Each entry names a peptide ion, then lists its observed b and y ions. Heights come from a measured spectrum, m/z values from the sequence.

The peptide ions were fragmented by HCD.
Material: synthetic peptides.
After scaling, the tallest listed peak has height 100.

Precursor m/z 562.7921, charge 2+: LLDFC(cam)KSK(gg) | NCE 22
• 1011.49;7% = y7
• 898.41;100% = y6
• 864.43;4% = b7
• 783.38;23% = y5
• 777.40;3% = b6
• 649.30;3% = b5
• 636.31;22% = y4
• 506.25;17% = y7^2
• 489.27;4% = b4
• 476.28;7% = y3
• 449.71;14% = y6^2
• 392.19;1% = y5^2
• 348.19;5% = y2
• 342.20;21% = b3
• 261.16;6% = y1
• 227.18;38% = b2

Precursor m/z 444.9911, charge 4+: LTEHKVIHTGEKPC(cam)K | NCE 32
• 1069.55;3% = y9
• 956.46;5% = y8
• 819.40;29% = y7
• 718.36;28% = y6
• 717.39;22% = y12^2
• 708.40;13% = b6
• 661.33;4% = y5
• 648.86;20% = y11^2
• 623.33;4% = b11^2
• 609.34;4% = b5
• 584.81;16% = y10^2
• 555.29;100% = y14^3
• 544.28;5% = b14^3
• 535.28;12% = y9^2
• 532.29;7% = y4
• 521.61;10% = y13^3
• 478.73;12% = y8^2
• 478.59;48% = y12^3
• 432.91;3% = y11^3
• 415.89;16% = b11^3
• 410.21;21% = y7^2
• 404.20;39% = y3
• 359.68;4% = y6^2
• 344.18;3% = b3
• 307.14;9% = y2
• 215.14;9% = b2
• 202.60;4% = y3^2
• 147.11;15% = y1

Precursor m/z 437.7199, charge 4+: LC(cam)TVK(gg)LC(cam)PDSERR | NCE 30
• 829.46;2% = b6
• 759.37;5% = y6
• 737.88;6% = y11^2
• 716.38;4% = b5
• 687.35;20% = y10^2
• 662.32;2% = y5
• 637.82;44% = y9^2
• 547.29;11% = y4
• 545.60;13% = y12^3
• 516.75;100% = y8^2
• 492.25;5% = y11^3
• 474.24;4% = b4
• 460.21;72% = y7^2
• 458.57;6% = y10^3
• 425.55;5% = y9^3
• 415.23;3% = b6^2
• 380.19;87% = y6^2
• 375.17;10% = b3
• 358.69;2% = b5^2
• 331.66;4% = y5^2
• 331.22;9% = y2
• 307.14;2% = y7^3
• 274.15;40% = y4^2
• 274.12;24% = b2
• 253.80;1% = y6^3
• 175.12;14% = y1
• 166.11;9% = y2^2

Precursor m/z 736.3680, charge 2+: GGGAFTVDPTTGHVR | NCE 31
• 1229.63;10% = y11
• 1082.56;30% = y10
• 981.51;28% = y9
• 882.44;49% = y8
• 767.42;100% = y7
• 705.32;3% = b8
• 670.36;3% = y6
• 615.32;5% = y11^2
• 590.29;2% = b7
• 569.32;4% = y5
• 541.78;2% = y10^2
• 491.22;6% = b6
• 468.27;5% = y4
• 441.73;3% = y8^2
• 411.25;2% = y3
• 390.18;9% = b5
• 384.21;4% = y7^2
• 274.19;3% = y2
• 243.11;18% = b4
• 175.12;5% = y1
• 172.07;7% = b3

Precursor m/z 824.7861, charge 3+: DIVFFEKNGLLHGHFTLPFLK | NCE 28
• 1163.61;30% = b10
• 1107.08;30% = b19^2
• 1073.09;100% = y18^2
• 1059.60;30% = y9
• 999.55;80% = y17^2
• 985.02;40% = b17^2
• 926.02;40% = y16^2
• 865.52;20% = y7
• 861.50;30% = y15^2
• 804.42;20% = b14^2
• 797.45;30% = y14^2
• 718.45;10% = y6
• 707.38;10% = b12^2
• 655.37;20% = y11^2
• 598.83;30% = y10^2
• 530.30;20% = y9^2
• 504.32;40% = y4
• 475.26;20% = b4
• 328.19;60% = b3
• 260.20;40% = y2
• 229.12;90% = b2
• 147.11;60% = y1

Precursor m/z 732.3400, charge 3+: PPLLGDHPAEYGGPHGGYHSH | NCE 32
• 1465.62;10% = y14
• 1368.57;4% = y13
• 1304.63;7% = b13
• 1297.53;5% = y12
• 1247.61;3% = b12
• 1190.58;4% = b11
• 1168.49;9% = y11
• 1049.48;13% = y20^2
• 1027.52;8% = b10
• 1020.47;10% = b20^2
• 1005.43;17% = y10
• 1000.95;7% = y19^2
• 976.96;11% = b19^2
• 948.41;6% = y9
• 944.41;10% = y18^2
• 908.43;12% = b18^2
• 891.39;9% = y8
• 887.87;10% = y17^2
• 859.36;2% = y16^2
• 826.89;10% = b17^2
• 801.85;11% = y15^2
• 798.38;4% = b16^2
• 794.33;10% = y7
• 769.87;5% = b15^2
• 733.32;62% = y14^2
• 730.39;48% = b7
• 701.34;2% = b14^2
• 684.79;3% = y13^2
• 657.27;26% = y6
• 652.82;8% = b13^2
• 649.27;5% = y12^2
• 624.31;5% = b12^2
• 600.25;6% = y5
• 595.80;3% = b11^2
• 593.33;37% = b6
• 584.75;13% = y11^2
• 543.23;1% = y4
• 514.26;27% = b10^2
• 503.22;8% = y10^2
• 478.30;4% = b5
• 474.71;6% = y9^2
• 449.74;17% = b9^2
• 446.20;8% = y8^2
• 421.28;13% = b4
• 414.22;3% = b8^2
• 397.67;5% = y7^2
• 380.17;10% = y3
• 365.70;8% = b7^2
• 308.20;18% = b3
• 243.11;49% = y2
• 195.11;6% = b2
• 156.08;100% = y1

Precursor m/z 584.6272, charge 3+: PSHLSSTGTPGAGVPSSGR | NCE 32
• 1249.62;1% = b14
• 1150.55;7% = b13
• 1022.49;2% = b11
• 884.46;13% = y10
• 868.42;16% = b9
• 787.41;16% = y9
• 767.37;5% = b8
• 730.38;8% = y8
• 710.35;2% = b7
• 659.35;22% = y7
• 609.30;2% = b6
• 602.33;5% = y6
• 575.78;4% = b13^2
• 547.27;2% = b12^2
• 522.27;4% = b5
• 511.75;3% = b11^2
• 503.26;100% = y5
• 442.73;20% = y10^2
• 435.24;5% = b4
• 406.20;6% = y4
• 322.15;3% = b3
• 319.17;2% = y3
• 252.13;15% = y5^2
• 175.12;1% = y1

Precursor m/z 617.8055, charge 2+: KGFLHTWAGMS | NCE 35
• 1129.56;5% = b10
• 1106.51;4% = y10
• 998.52;78% = b9
• 941.50;19% = b8
• 902.42;1% = y8
• 870.46;24% = b7
• 789.33;8% = y7
• 684.38;39% = b6
• 583.34;51% = b5
• 565.28;16% = b10^2
• 551.23;4% = y5
• 499.76;100% = b9^2
• 471.25;38% = b8^2
• 446.28;19% = b4
• 435.73;27% = b7^2
• 365.15;12% = y4
• 342.70;15% = b6^2
• 333.19;10% = b3
• 294.11;7% = y3
• 292.17;7% = b5^2
• 237.09;55% = y2
• 186.12;8% = b2
• 106.05;36% = y1

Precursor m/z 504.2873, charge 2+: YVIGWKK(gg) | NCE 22
• 844.50;5% = y6
• 747.42;2% = b6
• 745.44;100% = y5
• 632.35;41% = y4
• 619.32;2% = b5
• 575.33;9% = y3
• 433.24;3% = b4
• 422.76;2% = y6^2
• 389.25;5% = y2
• 376.22;6% = b3
• 373.22;17% = y5^2
• 263.14;50% = b2
• 261.16;5% = y1

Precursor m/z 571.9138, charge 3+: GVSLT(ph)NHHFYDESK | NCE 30
• 1062.46;6% = y8
• 925.41;37% = y7
• 788.35;24% = y6
• 779.32;100% = y12^2
• 735.81;14% = y11^2
• 679.26;8% = y10^2
• 641.28;19% = y5
• 588.76;25% = y9^2
• 531.74;14% = y8^2
• 478.21;12% = y4
• 363.19;28% = y3
• 244.13;24% = b3
• 234.14;55% = y2
• 157.10;60% = b2
• 147.11;43% = y1